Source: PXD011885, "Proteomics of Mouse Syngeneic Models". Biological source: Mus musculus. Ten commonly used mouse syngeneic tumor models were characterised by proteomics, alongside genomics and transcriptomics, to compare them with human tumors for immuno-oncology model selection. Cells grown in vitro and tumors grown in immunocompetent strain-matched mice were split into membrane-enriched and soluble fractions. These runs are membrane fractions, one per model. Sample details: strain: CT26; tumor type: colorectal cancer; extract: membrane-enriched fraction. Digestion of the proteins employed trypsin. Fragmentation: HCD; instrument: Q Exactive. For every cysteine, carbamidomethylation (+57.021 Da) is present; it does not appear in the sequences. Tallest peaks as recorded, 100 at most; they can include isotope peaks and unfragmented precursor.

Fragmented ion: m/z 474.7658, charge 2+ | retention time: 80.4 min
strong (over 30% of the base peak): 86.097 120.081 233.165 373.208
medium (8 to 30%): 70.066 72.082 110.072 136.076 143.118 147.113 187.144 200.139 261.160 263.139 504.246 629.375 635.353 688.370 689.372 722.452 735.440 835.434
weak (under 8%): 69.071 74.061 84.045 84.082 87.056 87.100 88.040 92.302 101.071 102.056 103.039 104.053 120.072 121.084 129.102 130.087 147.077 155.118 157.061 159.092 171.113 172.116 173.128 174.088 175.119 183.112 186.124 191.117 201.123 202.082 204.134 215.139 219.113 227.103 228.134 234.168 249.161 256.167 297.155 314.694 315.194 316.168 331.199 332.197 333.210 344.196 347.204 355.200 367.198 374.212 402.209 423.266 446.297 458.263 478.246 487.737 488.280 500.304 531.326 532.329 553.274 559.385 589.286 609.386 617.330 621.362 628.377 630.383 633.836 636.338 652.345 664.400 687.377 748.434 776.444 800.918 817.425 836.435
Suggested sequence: IFALMPEK (prob. 99%)
Chemical formula: C45H73N9O11S
Monoisotopic mass: 947.5150 Da
Matched intensity: 57%
Bonds covered: 6 of 7
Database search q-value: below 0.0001
From protein: Small ribosomal subunit protein mS39 (Ptcd3, Q14C51)
Residues: 246-253
Precursor neutral mass: 947.517 Da
Residues the ladder does not order: P6-E7
Ion assignments: imm. P 70.07; imm. E-H2O 84.05; imm. K-NH3 84.08; imm. L/I 86.10; imm. L/I M+1 87.10; imm. E 102.06; imm. M 104.05; imm. F 120.08; imm. F M+1 121.08; y1-H2O 129.10; y1-NH3 130.09; y1 147.11; FA-CO internal 191.12; FA internal 219.11; PE internal 227.10; a2 233.17; a2 M+1 234.17; b2 261.16; ALM internal 316.17; b3 332.20; y3-H2O 355.20; y3 373.21; y3 M+1 374.21; y4 504.25; y5 617.33; y6 688.37; y6 M+1 689.37; y7-H2O 817.43; y7 835.43; y7 M+1 836.44